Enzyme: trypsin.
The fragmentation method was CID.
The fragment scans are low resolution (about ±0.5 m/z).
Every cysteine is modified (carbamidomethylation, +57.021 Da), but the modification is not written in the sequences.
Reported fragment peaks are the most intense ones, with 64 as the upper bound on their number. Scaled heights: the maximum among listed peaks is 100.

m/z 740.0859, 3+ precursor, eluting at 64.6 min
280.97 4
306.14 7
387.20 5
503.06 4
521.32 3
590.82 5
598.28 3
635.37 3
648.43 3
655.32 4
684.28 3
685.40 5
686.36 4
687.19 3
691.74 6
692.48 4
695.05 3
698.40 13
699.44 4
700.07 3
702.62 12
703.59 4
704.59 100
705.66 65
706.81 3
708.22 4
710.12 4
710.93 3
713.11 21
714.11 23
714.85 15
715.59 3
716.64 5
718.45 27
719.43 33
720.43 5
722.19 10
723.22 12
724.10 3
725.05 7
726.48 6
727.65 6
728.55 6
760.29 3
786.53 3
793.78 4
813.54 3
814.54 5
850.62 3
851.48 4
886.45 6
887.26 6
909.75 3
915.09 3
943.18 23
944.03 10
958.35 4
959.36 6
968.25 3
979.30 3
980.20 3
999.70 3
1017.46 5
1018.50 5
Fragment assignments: nothing assigned
Leading candidate: no peptide assigned